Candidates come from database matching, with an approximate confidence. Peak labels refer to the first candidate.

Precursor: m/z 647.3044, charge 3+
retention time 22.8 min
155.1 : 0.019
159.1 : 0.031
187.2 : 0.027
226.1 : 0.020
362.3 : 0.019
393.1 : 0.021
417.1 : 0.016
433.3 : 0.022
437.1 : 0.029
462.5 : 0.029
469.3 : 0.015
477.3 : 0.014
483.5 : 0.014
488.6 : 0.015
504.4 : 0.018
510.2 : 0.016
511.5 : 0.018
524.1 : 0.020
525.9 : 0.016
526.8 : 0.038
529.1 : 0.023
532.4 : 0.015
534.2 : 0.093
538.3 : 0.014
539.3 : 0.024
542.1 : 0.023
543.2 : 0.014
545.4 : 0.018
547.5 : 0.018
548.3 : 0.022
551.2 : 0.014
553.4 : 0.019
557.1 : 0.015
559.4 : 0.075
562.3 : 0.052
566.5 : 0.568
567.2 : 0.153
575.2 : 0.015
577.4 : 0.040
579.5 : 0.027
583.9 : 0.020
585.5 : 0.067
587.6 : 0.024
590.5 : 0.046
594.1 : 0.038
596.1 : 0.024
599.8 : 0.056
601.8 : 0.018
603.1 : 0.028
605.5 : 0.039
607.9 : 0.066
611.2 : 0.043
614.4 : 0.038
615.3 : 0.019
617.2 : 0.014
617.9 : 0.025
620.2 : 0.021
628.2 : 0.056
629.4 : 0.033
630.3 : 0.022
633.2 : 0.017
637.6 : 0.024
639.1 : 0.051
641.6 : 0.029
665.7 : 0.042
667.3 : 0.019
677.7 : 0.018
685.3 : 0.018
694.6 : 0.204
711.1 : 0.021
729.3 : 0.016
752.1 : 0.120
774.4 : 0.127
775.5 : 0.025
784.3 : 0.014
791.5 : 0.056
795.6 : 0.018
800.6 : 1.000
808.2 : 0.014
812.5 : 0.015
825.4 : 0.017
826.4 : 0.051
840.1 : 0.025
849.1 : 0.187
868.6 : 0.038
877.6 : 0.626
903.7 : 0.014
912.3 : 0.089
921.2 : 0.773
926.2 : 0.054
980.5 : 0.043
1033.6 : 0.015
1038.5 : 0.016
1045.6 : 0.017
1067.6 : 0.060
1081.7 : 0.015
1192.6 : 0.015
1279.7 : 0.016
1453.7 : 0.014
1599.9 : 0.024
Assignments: 433.3 -> y5, 562.3 -> y6 +E, 774.4 -> y8 +PD, 637.6 -> y12 2+, 694.6 -> y14 2+ +GG, 752.1 -> y15 2+ +D, 1599.9 -> y16 +P, 800.6 -> y16 2+, 534.2 -> y16 3+, 849.1 -> y17 2+ +P, 566.5 -> y17 3+, 877.6 -> y18 2+ +G, 921.2 -> y19 2+ +S, 187.2 -> b2 +VS, 583.9 -> b12 2+, 226.1 -> b3-H2O, 159.1 -> a2, 912.3 -> y19-H2O 2+ or y19-NH3 2+, 775.5 -> y8 M+1
Top hit: VSGPPDGGVERDPDEASGAK
How sure: 0.99
Mods: none; Elemental formula: C79H126N24O33; Calculated monoisotopic mass: 1938.8919 Da; Bond coverage: 10 of 19; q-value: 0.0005; Neutral mass: 1938.891 Da; Stretches of unproven order: V9-D12, P13-D14, A16-K20

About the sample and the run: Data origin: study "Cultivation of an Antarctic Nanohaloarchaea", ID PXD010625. Conditions of this sample: run type: fraction series; organism: Candidatus Nanohaloarchaeum antarcticus with Halorubrum lacusprofundi (enrichment co-culture); material: cells (whole cell protein extract); extract: SDS-PAGE gel slice, in-gel trypsin digest; fraction: gel slice 175-315 kDa. The digesting enzyme was trypsin. Which instrument? Orbitrap Fusion Lumos. MS2 resolution: low (0.5 m/z tolerance).